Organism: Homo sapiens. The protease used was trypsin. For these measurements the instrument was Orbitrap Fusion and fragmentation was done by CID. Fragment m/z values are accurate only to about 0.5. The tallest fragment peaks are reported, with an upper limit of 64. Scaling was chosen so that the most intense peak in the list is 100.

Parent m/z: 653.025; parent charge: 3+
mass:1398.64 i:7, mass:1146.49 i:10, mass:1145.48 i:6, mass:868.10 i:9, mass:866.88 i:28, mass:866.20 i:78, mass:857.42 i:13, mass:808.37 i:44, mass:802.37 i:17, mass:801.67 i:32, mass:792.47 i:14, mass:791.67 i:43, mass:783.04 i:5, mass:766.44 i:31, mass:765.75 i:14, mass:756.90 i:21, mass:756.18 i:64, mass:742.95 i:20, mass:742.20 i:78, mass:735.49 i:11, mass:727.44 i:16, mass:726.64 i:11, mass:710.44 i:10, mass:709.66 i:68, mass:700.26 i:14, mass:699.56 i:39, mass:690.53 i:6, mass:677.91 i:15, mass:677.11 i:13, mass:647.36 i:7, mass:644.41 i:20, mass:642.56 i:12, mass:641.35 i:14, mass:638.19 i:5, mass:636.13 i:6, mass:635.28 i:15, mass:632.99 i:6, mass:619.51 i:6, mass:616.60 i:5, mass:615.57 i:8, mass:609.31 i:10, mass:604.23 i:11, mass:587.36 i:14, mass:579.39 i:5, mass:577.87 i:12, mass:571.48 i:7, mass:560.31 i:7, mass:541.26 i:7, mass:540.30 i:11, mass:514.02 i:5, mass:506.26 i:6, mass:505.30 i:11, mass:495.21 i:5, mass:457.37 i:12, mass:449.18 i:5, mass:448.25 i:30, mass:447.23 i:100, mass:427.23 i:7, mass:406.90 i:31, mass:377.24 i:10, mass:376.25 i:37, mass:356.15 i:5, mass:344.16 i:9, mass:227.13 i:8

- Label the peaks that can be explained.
  447.23 is y2, 866.20 is y13++, 709.66 is y10++, 756.18 is b13++, 791.67 is b14++, 699.56 is b12++, 376.25 is y1, 801.67 is y12++, 406.90 is y5++, 448.25 is y2 M+1, 756.90 is y11-H2O++, 587.36 is y8++, 765.75 is y11++, 577.87 is y13+++, 457.37 is b8-H2O++ or y6++, 540.30 is b5, 377.24 is y1 M+1, 227.13 is b2, 615.57 is y14+++, 427.23 is b4, 647.36 is precursor-H2O+++, 560.31 is y3, 1145.48 is b10, 632.99 is b11-H2O++, 690.53 is b12-H2O++, 356.15 is b3

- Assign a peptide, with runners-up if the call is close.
  1) LLEALDEM(ox)LTHDIAK(tmt), 0.99